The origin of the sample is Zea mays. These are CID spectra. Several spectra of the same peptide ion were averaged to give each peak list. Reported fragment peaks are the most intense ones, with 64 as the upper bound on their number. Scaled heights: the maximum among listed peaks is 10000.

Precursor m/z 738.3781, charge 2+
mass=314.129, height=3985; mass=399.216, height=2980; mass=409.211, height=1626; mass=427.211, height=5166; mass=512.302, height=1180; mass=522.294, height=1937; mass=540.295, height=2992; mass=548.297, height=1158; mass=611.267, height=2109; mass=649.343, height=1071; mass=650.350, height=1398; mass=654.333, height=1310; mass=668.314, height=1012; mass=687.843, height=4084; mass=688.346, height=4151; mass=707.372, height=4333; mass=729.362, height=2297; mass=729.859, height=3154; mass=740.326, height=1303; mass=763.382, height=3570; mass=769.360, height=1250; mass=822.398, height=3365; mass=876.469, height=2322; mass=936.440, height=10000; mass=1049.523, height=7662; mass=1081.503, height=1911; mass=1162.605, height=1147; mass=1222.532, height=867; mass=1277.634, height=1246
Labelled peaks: b3 (314.13), a4 (399.22), y3 (409.21), b4 (427.21), a5 (512.30), y4 (522.29), b5 (540.30), y5 (650.35), b6 (654.33), int(PDIIND) (668.31), y12(2+) (687.84), y12(2+) iso1 (688.35), y6 (707.37), precursor-H2O(2+) (729.36), precursor-NH3(2+) (729.86), b7 (769.36), y7 (822.40), y8 (936.44), y9 (1049.52), y10 (1162.61), y11 (1277.63)
Leading candidate: TPDIINDGQLSFR
Assignment confidence: confident, 99%
Molecular formula: C64H102N18O22 | Share of listed intensity explained: 82% | Residues whose order the peaks leave open: S11-R13